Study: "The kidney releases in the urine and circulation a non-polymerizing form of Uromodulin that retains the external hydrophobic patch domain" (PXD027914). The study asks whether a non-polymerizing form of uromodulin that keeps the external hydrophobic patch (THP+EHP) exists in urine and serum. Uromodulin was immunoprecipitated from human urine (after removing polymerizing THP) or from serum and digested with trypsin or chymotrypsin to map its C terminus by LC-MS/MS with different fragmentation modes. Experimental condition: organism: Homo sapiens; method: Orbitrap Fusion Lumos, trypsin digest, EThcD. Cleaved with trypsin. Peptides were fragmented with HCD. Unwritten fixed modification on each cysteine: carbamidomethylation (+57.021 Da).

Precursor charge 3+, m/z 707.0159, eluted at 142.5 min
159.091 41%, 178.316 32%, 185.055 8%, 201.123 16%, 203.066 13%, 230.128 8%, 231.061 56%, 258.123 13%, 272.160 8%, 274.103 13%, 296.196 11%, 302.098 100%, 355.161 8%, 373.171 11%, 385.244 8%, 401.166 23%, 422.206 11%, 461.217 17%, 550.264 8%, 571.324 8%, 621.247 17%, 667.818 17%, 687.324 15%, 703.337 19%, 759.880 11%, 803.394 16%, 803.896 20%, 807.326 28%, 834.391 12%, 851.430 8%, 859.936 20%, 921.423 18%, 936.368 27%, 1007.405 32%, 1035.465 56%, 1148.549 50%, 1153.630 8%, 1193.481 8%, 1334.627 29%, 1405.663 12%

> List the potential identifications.
  DDAVLSLAWLNSFHQSGMK | 0.99

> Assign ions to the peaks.
422.206: y4
550.264: y5
687.324: y6
834.391: y7
921.423: y8
461.217: y8^2+
1035.465: y9
1148.549: y10
1334.627: y11
667.818: y11^2+
1405.663: y12
703.337: y12^2+
759.880: y13^2+
803.394: y14^2+
859.936: y15^2+
231.061: b2
302.098: b3
401.166: b4
851.430: y15-NH3^2+
203.066: a2
274.103: a3
373.171: a4
201.123: LS internal
230.128: AW-CO internal
258.123: AW internal
272.160: SLA internal
385.244: LSLA internal
159.091: immonium W
803.896: y14^2+ isotope

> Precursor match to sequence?
The deviation from the calculated m/z of 707.0141 is +2.6 ppm.

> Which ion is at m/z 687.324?
Ion: y6. m/z: 687.324. Corresponds to the last 6 residues (HQSGMK), charge 1+.

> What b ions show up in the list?
b2, b3 and b4.

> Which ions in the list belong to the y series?
y4, y5, y6, y7, y8, y9, y10, y11, y12, y13, y14 and y15.